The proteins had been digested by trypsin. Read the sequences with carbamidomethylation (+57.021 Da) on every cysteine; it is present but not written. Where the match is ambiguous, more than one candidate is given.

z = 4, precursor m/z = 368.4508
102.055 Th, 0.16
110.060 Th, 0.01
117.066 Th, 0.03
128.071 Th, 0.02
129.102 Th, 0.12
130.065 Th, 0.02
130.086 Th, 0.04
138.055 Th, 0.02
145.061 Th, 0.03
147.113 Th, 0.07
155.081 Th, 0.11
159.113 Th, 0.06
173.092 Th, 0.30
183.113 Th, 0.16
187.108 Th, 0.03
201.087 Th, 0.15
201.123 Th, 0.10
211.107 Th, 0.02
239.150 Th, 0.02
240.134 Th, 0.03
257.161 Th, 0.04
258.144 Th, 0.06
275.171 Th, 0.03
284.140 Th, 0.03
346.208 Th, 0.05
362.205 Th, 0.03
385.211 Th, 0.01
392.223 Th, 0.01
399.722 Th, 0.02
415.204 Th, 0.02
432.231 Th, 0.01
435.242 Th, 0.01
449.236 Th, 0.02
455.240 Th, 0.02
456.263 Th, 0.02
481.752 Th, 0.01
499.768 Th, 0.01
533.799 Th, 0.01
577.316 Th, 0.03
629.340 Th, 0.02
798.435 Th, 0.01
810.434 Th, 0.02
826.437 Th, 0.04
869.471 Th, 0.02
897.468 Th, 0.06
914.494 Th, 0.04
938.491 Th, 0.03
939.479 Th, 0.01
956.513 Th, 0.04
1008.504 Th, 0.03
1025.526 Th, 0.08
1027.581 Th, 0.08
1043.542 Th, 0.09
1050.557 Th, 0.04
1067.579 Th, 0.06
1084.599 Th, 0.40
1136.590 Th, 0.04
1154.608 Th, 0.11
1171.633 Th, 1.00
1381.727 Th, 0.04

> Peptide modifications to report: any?
Modifications to report: none.

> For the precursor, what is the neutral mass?
That works out to 1469.774 Da: (m/z − 1.00728) × 4.

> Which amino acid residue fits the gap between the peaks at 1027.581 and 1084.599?
The spacing comes out at 57.018. That corresponds to glycine (G), residue mass 57.021.

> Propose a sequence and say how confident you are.
AEVSGGGRKPWAQK (high, 99%)

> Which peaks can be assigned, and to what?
[(1171.63, "y11"), (1084.60, "y10"), (173.09, "a2"), (102.06, "imm E"), (201.09, "b2"), (129.10, "y1-18"), (1154.61, "y11-17"), (1027.58, "y9"), (147.11, "y1"), (159.11, "internal-VS-28"), (1067.58, "y10-17"), (258.14, "y2-17"), (346.21, "y3"), (1381.73, "y13-18"), (130.09, "y1-17"), (257.16, "y2-18"), (362.21, "y10^3"), (145.06, "internal-SG"), (577.32, "y11-18^2"), (187.11, "internal-VS"), (117.07, "internal-SG-28"), (284.14, "internal-PW"), (275.17, "y2"), (629.34, "y5")]

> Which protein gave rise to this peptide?
Large ribosomal subunit protein uL4 (rplD, P56032, Helicobacter pylori), residues 53 to 66.

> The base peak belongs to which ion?
The m/z 1171.633 peak is y11, meaning the last 11 residues (SGGGRKPWAQK), charge 1+.

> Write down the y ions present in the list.
y1, y2, y3, y5, y9, y10 and y11.

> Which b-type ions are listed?
b2.